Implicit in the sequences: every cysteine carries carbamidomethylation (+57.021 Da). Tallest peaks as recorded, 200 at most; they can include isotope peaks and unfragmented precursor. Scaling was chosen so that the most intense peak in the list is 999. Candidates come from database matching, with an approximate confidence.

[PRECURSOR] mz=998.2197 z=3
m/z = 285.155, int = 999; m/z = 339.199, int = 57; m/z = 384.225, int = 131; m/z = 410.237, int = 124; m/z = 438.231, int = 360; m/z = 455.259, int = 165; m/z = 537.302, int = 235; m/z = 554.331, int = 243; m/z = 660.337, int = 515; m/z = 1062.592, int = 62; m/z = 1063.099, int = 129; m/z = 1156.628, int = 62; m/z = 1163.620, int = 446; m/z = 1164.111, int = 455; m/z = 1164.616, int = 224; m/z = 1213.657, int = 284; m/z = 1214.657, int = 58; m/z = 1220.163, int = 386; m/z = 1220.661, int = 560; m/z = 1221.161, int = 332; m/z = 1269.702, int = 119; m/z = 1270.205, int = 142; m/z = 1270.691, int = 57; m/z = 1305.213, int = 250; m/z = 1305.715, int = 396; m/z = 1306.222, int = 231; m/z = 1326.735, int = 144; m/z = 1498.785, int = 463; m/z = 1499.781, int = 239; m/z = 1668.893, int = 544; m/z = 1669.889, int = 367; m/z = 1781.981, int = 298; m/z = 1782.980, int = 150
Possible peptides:
- GNLVAVISDGTAILGLGDLGPLASKPVMEGK	0.90
Mods: none
Chemical formula: C132H226N34O42S
Calculated monoisotopic mass: 2991.6315 Da
Matched intensity: 90%
From protein: NADP-dependent malic enzyme (maeB, Q88CU5)
Location: 63-93
Taxon: Pseudomonas putida
Observed mass: 2991.637 Da
Residues whose order the peaks leave open: G1-L3, S8-D9, G10-I13, G15-L16, G17-D18, P21-A23, S24-K25, P26-K31
Annotation: y6 (660.337) | y8^2 (438.231) | y11 (1156.628) | y12 (1213.657) | y13 (1326.735) | y15 (1498.785) | y17 (1668.893) | y18 (1781.981) | y22^2 (1062.592) | y24^2 (1163.620) | y25^2 (1220.163) | y26^2 (1269.702) | y27^2 (1305.213) | b3 (285.155) | b4 (384.225) | b5 (455.259) | b6 (554.331) | b6-NH3 (537.302) | y22^2 13C (1063.099) | y12 13C (1214.657) | y25^2 13C (1220.661) | y25^2 13C2 (1221.161) | y26^2 13C (1270.205) | y27^2 13C (1305.715) | y27^2 13C2 (1306.222) | y15 13C (1499.781) | y17 13C (1669.889) | y18 13C (1782.980)

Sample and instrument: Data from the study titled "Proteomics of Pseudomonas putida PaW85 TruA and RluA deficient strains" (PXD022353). Species of origin: Pseudomonas putida KT2440. Recorded for this sample: strain: PaW85 (KT2440 isogenic); material: whole cells; genotype: wild type; medium: M9 glucose + casamino acids; time: mid-log phase. Digestion was done with trypsin. Which instrument? LTQ Orbitrap XL.